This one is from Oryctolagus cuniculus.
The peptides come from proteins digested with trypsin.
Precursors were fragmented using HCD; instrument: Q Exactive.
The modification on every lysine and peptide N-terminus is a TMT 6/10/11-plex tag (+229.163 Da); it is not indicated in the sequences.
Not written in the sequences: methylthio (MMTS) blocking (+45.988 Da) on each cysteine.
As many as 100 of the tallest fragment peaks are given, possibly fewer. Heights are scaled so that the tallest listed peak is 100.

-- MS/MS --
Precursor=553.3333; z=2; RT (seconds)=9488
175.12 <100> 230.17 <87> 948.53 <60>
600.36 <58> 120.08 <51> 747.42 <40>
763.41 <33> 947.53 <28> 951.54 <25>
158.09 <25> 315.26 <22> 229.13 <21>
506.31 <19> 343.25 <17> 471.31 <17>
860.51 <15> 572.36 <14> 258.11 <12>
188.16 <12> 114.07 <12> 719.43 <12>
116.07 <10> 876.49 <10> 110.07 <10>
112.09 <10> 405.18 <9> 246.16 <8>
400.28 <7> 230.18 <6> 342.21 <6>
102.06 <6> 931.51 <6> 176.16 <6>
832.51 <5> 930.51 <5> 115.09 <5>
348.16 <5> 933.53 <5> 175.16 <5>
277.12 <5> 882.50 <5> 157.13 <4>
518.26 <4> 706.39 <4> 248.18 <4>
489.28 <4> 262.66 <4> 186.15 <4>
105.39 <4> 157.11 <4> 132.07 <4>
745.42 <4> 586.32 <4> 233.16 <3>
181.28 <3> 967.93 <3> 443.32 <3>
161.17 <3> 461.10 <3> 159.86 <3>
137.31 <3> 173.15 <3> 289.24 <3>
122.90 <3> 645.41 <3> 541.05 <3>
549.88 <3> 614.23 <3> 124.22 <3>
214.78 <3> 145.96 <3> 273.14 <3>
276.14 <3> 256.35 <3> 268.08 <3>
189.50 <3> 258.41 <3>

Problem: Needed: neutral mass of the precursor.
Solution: Computed: 1104.652 Da. Method: (m/z − 1.00728) × 2.

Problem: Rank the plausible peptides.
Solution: IGAEFLAR (high, 99%)

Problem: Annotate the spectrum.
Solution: imm E at 102.06, imm R-17 at 112.09, imm F at 120.08, y1-18 at 157.11, y1-17 at 158.09, y1 at 175.12, y2-17 at 229.13, whole tag at 230.17, y2 at 246.16, int(GAE) at 258.11, int(EF) at 277.12, a1 at 315.26, y3-17 at 342.21, b1 at 343.25, int(AEF) at 348.16, b2 at 400.28, int(GAEF) at 405.18, a3 at 443.32, b3 at 471.31, y4-17 at 489.28, y4 at 506.31, a4 at 572.36, b4 at 600.36, y6 at 706.39, a5 at 719.43, b5 at 747.42, y7 at 763.41, a6 at 832.51, b6 at 860.51

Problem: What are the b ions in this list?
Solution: b1, b2, b3, b4, b5 and b6.

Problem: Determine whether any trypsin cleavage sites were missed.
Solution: Zero.

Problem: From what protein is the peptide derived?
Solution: Aspartate aminotransferase (GOT1, A0A5F9CJY4), residues 144 to 151.

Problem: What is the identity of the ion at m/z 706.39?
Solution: The ion at m/z 706.39 is y6, corresponding to the last 6 residues (AEFLAR), charge 1+.